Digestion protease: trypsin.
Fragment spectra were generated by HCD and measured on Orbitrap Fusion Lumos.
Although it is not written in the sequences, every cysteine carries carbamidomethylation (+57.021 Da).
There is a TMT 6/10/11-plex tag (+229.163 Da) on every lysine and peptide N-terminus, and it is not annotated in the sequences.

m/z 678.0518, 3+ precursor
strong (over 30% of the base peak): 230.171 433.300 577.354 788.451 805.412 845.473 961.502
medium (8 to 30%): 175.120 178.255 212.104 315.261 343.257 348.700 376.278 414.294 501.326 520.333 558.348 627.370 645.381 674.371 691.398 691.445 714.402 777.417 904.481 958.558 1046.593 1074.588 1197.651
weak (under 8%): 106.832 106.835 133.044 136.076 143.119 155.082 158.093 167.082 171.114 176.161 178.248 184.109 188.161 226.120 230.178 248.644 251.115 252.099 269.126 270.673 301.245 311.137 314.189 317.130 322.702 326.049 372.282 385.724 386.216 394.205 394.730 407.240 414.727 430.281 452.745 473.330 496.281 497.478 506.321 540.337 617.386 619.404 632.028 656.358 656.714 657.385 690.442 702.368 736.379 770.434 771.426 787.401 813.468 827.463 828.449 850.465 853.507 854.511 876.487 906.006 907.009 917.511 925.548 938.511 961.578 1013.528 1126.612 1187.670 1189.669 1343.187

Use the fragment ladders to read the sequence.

With a charge of 3+, the precursor at m/z 678.0518 amounts to 2031.134 Da as a neutral molecule.

y ladder, read from the C-terminal end, beginning with water plus a proton (19.018):
y1 376.278: +357.260 = K(+229.16)
y2 433.300: +57.022 = G
y3 520.333: +87.033 = S
y4 577.354: +57.021 = G
y5 691.398: +114.044 = N
y6 788.451: +97.053 = P
y7 845.473: +57.022 = G
y8 958.558: +113.085 = L/I
From the last y ion to the whole peptide (MH+): 1073.58 = a gap of unknown composition

b-ion series, N-terminus onward, starting at 1.007 (a proton):
b1 343.257: +342.250 = L/I with the terminal +229.16
b2 414.294: +71.037 = A
b3 501.326: +87.032 = S
b4 558.348: +57.022 = G
b5 645.381: +87.033 = S
b6 805.412: +160.031 = C(+57.02)
b7 904.481: +99.069 = V
b8 961.502: +57.021 = G
b9 1074.588: +113.086 = L/I
b10 1187.670: +113.082 = L/I

We match the spectrum to IASGSCVGIIGPNGSGK, calculated mass 2031.119 Da. Telling L from I takes more than these masses.

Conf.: very strong, 99%
What each peak is: 133.044 (immonium C(cam)), 143.119 (int(GI-28)), 155.082 (int(GP)), 171.114 (int(GI)), 184.109 (int(PN-28)), 212.104 (int(PN)), 230.171 (whole tag), 269.126 (int(GPN)), 315.261 (a1), 317.130 (int(CVG)), 343.257 (b1), 376.278 (y1), 385.724 (y6-18^2), 386.216 (y6-17^2), 394.730 (y6^2), 414.294 (b2), 414.727 (y7-17^2), 433.300 (y2), 473.330 (a3), 501.326 (b3), 520.333 (y3), 540.337 (b4-18), 558.348 (b4), 577.354 (y4), 617.386 (a5), 627.370 (b5-18), 645.381 (b5), 674.371 (y5-17), 691.398 (y5), 770.434 (y6-18), 771.426 (y6-17), 777.417 (a6), 787.401 (b6-18), 788.451 (y6), 805.412 (b6), 827.463 (y7-18), 828.449 (y7-17), 845.473 (y7), 876.487 (a7), 904.481 (b7), 958.558 (y8), 961.502 (b8), 1046.593 (a9), 1074.588 (b9), 1187.670 (b10)